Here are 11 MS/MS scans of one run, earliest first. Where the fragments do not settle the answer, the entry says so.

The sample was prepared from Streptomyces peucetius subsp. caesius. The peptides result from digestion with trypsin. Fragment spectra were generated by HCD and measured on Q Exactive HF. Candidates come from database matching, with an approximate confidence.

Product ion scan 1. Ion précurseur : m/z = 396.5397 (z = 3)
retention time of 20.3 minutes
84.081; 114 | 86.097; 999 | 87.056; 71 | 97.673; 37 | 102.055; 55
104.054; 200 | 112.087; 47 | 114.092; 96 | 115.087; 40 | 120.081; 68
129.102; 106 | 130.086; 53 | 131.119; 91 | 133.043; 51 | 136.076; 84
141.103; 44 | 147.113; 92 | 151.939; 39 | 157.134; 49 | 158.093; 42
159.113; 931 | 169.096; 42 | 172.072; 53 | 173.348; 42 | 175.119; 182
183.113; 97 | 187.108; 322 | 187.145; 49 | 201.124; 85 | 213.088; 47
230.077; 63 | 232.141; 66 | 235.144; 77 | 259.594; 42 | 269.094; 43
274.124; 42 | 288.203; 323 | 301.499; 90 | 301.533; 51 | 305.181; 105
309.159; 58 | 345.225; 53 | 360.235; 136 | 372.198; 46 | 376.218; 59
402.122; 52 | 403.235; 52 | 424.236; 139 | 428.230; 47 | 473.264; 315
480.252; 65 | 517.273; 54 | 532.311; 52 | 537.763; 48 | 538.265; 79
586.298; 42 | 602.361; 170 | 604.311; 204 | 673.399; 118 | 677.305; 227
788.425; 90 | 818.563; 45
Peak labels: {"147.11": "y(1)", "360.24": "y(3)", "602.36": "y(5)", "673.40": "y(6)", "788.43": "y(7)", "480.25": "y(9)++", "537.76": "y(10)++", "129.10": "y(1)-H2O", "130.09": "y(1)-NH3", "201.12": "a(2)", "84.08": "immonium K-NH3", "86.10": "immonium L/I", "87.06": "immonium N", "102.06": "immonium E", "112.09": "immonium R-NH3"}
Peptide call: LDGNN(deam)AELGRK (85%); LDGN(deam)NAELGRK (10%)
The site of the modification is ambiguous.
Molecular formula: C48H82N16O19
Calculated monoisotopic mass: 1186.5942 Da
Backbone bonds with an ion: 7 of 10
Taxon: Streptomyces peucetius

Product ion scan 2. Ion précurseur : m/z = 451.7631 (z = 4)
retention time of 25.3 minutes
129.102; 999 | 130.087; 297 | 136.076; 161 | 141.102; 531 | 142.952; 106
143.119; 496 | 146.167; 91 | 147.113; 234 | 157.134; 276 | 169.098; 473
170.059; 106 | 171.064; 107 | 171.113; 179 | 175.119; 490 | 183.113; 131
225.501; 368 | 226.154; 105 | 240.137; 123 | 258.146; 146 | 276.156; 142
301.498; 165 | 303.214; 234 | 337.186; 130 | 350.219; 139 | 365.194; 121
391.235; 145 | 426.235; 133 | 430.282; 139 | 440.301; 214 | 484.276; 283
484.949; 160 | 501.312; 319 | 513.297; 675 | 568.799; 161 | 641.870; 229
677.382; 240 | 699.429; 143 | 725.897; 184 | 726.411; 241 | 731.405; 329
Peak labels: {"175.12": "y(1)", "130.09": "y(3)+++", "699.43": "y(6)", "350.22": "y(6)++", "513.30": "y(9)++", "641.87": "y(11)++", "677.38": "y(12)++", "725.90": "y(13)++", "484.28": "y(13)+++", "157.13": "a(2)", "240.14": "internal APA", "337.19": "internal APAP", "426.24": "internal PAKE"}
Peptide call: LAPAPAKEPTQPLTGRR selected as M+1 (90%)
Molecular formula: C79H135N25O23
Calculated monoisotopic mass: 1802.0163 Da
Backbone bonds with an ion: 7 of 16

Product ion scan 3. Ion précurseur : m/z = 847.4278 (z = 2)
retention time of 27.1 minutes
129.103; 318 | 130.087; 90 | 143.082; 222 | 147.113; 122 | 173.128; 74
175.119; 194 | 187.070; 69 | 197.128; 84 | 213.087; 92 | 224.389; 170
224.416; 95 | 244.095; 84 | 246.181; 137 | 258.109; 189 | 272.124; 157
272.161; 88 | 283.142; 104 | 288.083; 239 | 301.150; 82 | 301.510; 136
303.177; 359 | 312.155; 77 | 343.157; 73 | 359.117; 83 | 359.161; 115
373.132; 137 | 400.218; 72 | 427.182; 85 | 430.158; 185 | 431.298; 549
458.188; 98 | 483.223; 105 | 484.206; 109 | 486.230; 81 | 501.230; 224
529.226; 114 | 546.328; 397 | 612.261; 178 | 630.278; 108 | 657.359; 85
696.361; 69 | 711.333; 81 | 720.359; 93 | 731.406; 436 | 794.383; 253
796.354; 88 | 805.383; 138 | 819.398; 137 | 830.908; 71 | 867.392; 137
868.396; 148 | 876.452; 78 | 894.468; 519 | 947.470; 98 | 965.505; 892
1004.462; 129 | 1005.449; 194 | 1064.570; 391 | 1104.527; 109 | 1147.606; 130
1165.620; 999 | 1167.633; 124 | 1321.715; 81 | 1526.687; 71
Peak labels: {"147.11": "y(1)", "246.18": "y(2)", "431.30": "y(4)", "546.33": "y(5)", "731.41": "y(7)", "894.47": "y(8)", "965.51": "y(9)", "1064.57": "y(10)", "1165.62": "y(11)", "1321.72": "y(13)", "143.08": "b(2)", "258.11": "b(3)", "373.13": "b(4)", "430.16": "b(5)", "529.23": "b(6)", "630.28": "b(7)", "129.10": "y(1)-H2O", "130.09": "y(1)-NH3", "657.36": "y(6)-NH3", "1147.61": "y(11)-H2O", "612.26": "b(7)-H2O", "711.33": "b(8)-H2O", "501.23": "a(6)", "187.07": "internal AD", "244.10": "internal QN(deam)", "272.12": "internal DGV", "272.16": "internal TVA", "288.08": "internal DDG", "301.15": "internal N(deam)GK", "359.12": "internal ADDG", "400.22": "internal N(deam)GKV"}
Peptide call: AADDGVTVAYGQN(deam)GKVK (99%)
Molecular formula: C72H116N20O27
Calculated monoisotopic mass: 1692.8319 Da
Backbone bonds with an ion: 13 of 16

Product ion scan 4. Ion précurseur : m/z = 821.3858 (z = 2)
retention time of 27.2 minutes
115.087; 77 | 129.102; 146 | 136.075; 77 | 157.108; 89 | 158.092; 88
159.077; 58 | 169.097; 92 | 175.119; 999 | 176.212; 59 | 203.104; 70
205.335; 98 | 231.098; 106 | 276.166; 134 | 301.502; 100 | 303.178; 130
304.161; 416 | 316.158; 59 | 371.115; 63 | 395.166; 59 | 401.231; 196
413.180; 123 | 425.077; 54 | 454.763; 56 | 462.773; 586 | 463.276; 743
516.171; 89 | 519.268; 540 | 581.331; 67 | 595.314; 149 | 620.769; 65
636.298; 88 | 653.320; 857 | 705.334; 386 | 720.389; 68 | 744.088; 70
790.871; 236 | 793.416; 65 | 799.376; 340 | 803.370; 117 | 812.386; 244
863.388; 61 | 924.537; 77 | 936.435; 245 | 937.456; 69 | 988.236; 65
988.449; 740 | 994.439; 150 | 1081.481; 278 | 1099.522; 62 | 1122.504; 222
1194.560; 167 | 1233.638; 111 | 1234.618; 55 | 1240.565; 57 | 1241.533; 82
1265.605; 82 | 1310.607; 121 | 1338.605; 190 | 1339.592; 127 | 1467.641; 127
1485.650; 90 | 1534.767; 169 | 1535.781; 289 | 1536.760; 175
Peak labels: {"175.12": "y(1)", "519.27": "y(4)", "705.33": "y(6)", "988.45": "y(9)", "620.77": "y(11)++", "401.23": "b(3)", "653.32": "b(5)", "936.44": "b(8)", "1122.50": "b(10)", "157.11": "y(1)-H2O", "158.09": "y(1)-NH3", "316.16": "y(3)-NH3", "636.30": "b(5)-NH3"}
Peptide call: LMRHDPADADWTGR selected as M+1 (75%); something else (25%)

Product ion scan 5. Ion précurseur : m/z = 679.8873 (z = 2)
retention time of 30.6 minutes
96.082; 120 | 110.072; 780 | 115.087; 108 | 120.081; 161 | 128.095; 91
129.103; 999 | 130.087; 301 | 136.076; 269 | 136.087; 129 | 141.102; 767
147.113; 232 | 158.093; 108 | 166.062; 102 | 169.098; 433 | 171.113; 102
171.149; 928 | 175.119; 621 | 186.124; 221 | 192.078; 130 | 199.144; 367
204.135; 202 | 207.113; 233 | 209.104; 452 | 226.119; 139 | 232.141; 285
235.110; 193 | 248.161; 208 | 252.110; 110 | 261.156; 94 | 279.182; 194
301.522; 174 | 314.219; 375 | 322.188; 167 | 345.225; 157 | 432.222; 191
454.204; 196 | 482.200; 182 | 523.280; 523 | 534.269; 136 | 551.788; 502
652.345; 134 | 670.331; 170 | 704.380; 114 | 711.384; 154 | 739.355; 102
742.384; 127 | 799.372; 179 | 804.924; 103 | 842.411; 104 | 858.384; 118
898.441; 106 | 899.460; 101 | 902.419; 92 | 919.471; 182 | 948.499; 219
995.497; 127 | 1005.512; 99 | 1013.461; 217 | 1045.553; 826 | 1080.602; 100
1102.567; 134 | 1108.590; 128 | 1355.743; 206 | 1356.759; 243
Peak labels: -
Peptide call: not identified

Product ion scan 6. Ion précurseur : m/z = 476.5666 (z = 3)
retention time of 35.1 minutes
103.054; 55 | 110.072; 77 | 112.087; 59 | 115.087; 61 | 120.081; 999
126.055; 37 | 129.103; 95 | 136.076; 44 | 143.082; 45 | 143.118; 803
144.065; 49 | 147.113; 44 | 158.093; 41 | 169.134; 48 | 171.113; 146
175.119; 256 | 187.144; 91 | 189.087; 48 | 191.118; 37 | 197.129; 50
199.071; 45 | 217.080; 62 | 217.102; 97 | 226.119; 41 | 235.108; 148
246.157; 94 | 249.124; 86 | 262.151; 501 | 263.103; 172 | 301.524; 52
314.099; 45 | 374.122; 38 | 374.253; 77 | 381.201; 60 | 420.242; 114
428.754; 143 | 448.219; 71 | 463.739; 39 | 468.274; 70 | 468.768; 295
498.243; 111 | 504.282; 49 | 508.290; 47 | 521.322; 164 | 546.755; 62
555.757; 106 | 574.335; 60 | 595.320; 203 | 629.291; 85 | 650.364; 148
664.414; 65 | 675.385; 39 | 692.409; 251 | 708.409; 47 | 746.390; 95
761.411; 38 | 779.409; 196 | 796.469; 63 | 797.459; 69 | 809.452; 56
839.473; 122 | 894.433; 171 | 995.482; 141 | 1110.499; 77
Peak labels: -
Peptide call: none found

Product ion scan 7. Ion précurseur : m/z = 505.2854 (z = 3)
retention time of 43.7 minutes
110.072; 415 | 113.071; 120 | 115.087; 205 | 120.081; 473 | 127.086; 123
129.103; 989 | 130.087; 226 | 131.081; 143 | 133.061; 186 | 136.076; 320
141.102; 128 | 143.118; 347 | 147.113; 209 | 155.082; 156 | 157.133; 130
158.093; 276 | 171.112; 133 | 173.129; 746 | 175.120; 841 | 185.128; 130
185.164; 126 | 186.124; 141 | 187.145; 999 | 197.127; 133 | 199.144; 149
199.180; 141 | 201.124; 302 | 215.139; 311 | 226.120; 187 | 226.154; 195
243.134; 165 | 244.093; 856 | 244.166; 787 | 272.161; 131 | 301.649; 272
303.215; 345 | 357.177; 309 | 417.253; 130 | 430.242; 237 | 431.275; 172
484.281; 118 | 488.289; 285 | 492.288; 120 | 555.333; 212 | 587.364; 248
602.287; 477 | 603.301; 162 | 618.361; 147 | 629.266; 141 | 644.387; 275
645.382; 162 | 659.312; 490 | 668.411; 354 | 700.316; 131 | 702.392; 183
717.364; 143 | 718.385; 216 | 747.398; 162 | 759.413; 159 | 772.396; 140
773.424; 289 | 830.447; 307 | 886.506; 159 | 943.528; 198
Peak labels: {"175.12": "y(1)", "417.25": "y(3)", "488.29": "y(4)", "587.36": "y(5)", "644.39": "y(6)", "759.41": "y(7)", "830.45": "y(8)", "943.53": "y(9)", "215.14": "b(2)", "158.09": "y(1)-NH3", "197.13": "b(2)-H2O", "187.15": "a(2)", "244.09": "internal ADG", "357.18": "internal IDQ"}
Peptide call: TIDQLLADGVAGK(cam)R (65%); something else (35%)

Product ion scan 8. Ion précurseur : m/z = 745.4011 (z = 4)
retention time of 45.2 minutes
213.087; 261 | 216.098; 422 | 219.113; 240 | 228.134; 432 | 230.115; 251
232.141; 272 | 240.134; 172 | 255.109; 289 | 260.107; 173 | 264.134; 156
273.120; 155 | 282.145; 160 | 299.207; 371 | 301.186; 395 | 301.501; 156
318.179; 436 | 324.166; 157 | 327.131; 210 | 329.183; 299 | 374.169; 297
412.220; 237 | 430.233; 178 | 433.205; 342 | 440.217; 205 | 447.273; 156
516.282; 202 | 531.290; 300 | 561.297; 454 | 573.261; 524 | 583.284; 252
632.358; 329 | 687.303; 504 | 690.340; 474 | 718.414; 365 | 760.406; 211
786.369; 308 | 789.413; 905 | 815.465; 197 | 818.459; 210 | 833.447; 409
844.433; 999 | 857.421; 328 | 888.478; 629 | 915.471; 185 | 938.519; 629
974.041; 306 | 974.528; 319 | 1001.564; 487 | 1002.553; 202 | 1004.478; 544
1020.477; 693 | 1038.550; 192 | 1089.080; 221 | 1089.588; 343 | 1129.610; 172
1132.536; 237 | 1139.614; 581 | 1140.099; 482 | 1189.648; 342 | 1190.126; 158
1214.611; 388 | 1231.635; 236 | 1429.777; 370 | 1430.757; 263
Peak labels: {"318.18": "y(3)", "433.21": "y(4)", "561.30": "y(5)", "690.34": "y(6)", "789.41": "y(7)", "888.48": "y(8)", "1001.56": "y(9)", "1129.61": "y(10)", "1429.78": "y(13)", "833.45": "y(15)++", "938.52": "y(17)++", "974.04": "y(18)++", "1038.55": "y(19)++", "1089.08": "y(20)++", "1139.61": "y(21)++", "273.12": "b(3)", "374.17": "b(4)", "255.11": "b(3)-H2O", "583.28": "b(7)-H2O", "216.10": "internal TGG", "228.13": "internal GGI", "324.17": "internal HVS", "329.18": "internal TGGI", "447.27": "internal PIHV", "1089.59": "y(20)++ isotope"}
Peptide call: GSQTGGIVTTEAPIHVSNVQLVVEKDGNK selected as M+1 (99%)
Molecular formula: C127H213N37O45
Calculated monoisotopic mass: 2976.5516 Da
Backbone bonds with an ion: 17 of 28

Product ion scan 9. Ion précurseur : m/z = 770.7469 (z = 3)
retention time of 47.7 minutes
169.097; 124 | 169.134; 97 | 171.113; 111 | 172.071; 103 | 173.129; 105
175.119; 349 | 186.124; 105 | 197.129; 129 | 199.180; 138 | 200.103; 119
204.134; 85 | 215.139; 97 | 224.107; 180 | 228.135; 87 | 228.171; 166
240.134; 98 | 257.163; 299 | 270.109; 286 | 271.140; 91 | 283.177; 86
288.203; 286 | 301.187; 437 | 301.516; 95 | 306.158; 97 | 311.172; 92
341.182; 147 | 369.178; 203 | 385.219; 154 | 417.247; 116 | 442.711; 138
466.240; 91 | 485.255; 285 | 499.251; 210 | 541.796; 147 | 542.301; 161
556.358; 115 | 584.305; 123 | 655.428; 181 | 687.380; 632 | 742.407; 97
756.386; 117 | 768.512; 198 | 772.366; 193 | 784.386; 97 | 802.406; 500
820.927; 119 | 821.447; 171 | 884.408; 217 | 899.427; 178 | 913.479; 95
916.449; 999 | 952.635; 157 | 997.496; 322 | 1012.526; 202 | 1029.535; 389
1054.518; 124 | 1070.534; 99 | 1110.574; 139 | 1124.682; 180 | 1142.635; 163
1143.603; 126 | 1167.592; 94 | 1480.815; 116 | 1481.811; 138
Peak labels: {"204.13": "y(2)", "301.19": "y(3)", "556.36": "y(5)", "655.43": "y(6)", "768.51": "y(7)", "952.64": "y(9)", "1124.68": "y(11)", "1480.82": "y(16)", "820.93": "y(17)++", "1012.53": "y(22)++", "172.07": "b(3)", "186.12": "y(2)-H2O", "283.18": "y(3)-H2O", "466.24": "b(7)-H2O", "1481.81": "y(16) isotope"}
Peptide call: GGGIGAAALC(cam)GGGGQGDALIVRVPGK selected as M+2 (90%)
Molecular formula: C97H166N32O31S
Calculated monoisotopic mass: 2307.2117 Da
Backbone bonds with an ion: 11 of 25
Likely also present: GLPGDVSKGDQILINDGNVELR (3+), giving b(2) 171.11, y(1) 175.12, y(2) 288.20, y(3) 417.25, y(6) 687.38, y(7) 802.41, y(8) 916.45, y(9) 1029.54, b(11) 1054.52

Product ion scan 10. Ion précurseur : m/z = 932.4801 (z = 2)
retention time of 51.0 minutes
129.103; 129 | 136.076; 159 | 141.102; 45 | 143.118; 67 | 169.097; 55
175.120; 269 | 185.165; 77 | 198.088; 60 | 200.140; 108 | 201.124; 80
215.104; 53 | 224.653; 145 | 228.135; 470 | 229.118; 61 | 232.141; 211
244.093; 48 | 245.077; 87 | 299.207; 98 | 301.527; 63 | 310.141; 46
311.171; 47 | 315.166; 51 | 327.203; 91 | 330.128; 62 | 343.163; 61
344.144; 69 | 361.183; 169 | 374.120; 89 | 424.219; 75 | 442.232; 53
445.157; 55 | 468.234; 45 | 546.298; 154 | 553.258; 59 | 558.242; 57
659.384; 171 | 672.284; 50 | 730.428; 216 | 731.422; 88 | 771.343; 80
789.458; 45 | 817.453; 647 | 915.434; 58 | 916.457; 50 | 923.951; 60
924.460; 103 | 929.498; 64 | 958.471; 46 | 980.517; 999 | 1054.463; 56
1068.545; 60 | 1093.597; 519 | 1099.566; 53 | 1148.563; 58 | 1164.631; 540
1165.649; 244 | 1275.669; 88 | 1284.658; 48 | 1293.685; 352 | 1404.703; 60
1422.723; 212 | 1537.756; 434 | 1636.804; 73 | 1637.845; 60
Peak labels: {"175.12": "y(1)", "232.14": "y(2)", "361.18": "y(3)", "546.30": "y(4)", "659.38": "y(5)", "730.43": "y(6)", "817.45": "y(7)", "980.52": "y(8)", "1093.60": "y(9)", "1164.63": "y(10)", "1293.69": "y(11)", "1422.72": "y(12)", "1537.76": "y(13)", "1636.80": "y(14)", "228.14": "b(3)", "327.20": "b(4)", "442.23": "b(5)", "771.34": "b(8)", "1275.67": "y(11)-H2O", "1404.70": "y(12)-H2O", "424.22": "b(5)-H2O", "553.26": "b(6)-H2O", "200.14": "a(3)", "299.21": "a(4)", "923.95": "p-NH3++", "215.10": "internal VD", "245.08": "internal DE", "315.17": "internal K(cam)E", "330.13": "internal EEA", "344.14": "internal VDE", "374.12": "internal DEE", "445.16": "internal DEEA", "136.08": "immonium Y", "924.46": "p-NH3++ isotope"}
Peptide call: GGIVDEEALYSALK(cam)EGR (90%)
Molecular formula: C80H130N22O29
Calculated monoisotopic mass: 1862.9374 Da
Backbone bonds with an ion: 14 of 16

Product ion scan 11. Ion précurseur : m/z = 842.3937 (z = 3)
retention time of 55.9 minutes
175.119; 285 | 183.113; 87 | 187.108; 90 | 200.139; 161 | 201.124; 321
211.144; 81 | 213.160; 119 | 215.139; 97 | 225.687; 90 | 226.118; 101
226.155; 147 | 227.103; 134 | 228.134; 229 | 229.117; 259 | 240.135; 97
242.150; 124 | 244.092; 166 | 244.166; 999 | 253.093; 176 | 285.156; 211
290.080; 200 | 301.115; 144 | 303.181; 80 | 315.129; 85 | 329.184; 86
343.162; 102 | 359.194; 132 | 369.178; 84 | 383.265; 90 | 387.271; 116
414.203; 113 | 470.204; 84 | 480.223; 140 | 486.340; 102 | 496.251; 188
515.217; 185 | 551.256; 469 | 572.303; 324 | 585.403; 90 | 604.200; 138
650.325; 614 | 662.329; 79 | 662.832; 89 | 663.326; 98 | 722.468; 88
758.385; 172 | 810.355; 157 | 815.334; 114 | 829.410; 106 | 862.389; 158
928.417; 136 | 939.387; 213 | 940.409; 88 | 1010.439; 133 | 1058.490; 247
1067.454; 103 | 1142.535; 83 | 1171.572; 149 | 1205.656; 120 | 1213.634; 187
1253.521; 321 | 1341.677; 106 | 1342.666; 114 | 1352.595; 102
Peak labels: {"244.17": "y(2)", "359.19": "y(3)", "572.30": "y(6)", "758.39": "y(7)", "829.41": "y(8)", "1058.49": "y(10)", "1171.57": "y(11)", "253.09": "b(2)", "480.22": "b(5)", "551.26": "b(6)", "650.33": "b(7)", "810.36": "b(8)", "939.39": "b(9)", "470.20": "b(9)++", "1010.44": "b(10)", "1067.45": "b(11)", "1253.52": "b(13)", "1352.60": "b(14)", "226.16": "y(2)-H2O", "928.42": "y(18)-H2O++", "200.14": "internal LN-CO", "213.16": "internal VL", "228.13": "internal LN", "242.15": "internal AAV", "244.09": "internal GAD", "290.08": "internal C(cam)E", "301.12": "internal NDA", "315.13": "internal AGAD", "343.16": "internal LND", "369.18": "internal GVDP"}
Peptide call: HDVGAAVC(cam)EAGADVLNDAWGGVDPK selected as M+2 (99%)
Molecular formula: C107H163N31O38S
Calculated monoisotopic mass: 2522.1496 Da
Backbone bonds with an ion: 16 of 24
Taxon: Streptomyces peucetius